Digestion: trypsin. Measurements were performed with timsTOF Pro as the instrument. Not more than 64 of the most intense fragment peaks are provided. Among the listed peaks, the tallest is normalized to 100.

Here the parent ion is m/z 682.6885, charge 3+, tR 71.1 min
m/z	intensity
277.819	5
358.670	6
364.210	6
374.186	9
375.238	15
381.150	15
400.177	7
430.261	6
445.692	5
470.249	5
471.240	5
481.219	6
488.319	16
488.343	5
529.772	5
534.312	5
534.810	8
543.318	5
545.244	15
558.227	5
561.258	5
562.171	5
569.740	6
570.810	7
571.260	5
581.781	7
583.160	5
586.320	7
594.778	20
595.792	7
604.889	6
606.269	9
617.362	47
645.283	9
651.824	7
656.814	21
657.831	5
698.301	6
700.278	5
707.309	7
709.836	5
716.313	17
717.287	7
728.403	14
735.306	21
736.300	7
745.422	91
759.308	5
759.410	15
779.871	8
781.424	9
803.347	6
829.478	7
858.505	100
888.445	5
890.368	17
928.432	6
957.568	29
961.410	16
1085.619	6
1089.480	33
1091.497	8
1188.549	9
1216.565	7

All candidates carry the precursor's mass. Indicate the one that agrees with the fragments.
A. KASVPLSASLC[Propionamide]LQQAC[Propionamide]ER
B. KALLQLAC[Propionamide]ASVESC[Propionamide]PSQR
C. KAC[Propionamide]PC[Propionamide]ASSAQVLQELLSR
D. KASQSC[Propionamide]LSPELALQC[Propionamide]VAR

C
The b and y ion matches total 0 for A, 0 for B, 23 for C and 0 for D.

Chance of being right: 99%
Ion assignments:
375.238 → y3 +LSR
488.319 → y4 +L
617.362 → y5 +E
745.422 → y6 +Q
858.505 → y7 +L
957.568 → y8 +V
1085.619 → y9 +Q
543.318 → y9 2+
374.186 → b3 +KAC[Propionamide]
471.240 → b4 +P
645.283 → b5 +C[Propionamide]
716.313 → b6 +A
358.670 → b6 2+
803.347 → b7 +S
890.368 → b8 +S
445.692 → b8 2+
961.410 → b9 +A
481.219 → b9 2+
1089.480 → b10 +Q
545.244 → b10 2+
1188.549 → b11 +V
594.778 → b11 2+
779.871 → b14 2+ +LQE
728.403 → y6-NH3
364.210 → y6-H2O 2+
534.312 → y9-H2O 2+
534.810 → y9-NH3 2+
698.301 → b6-H2O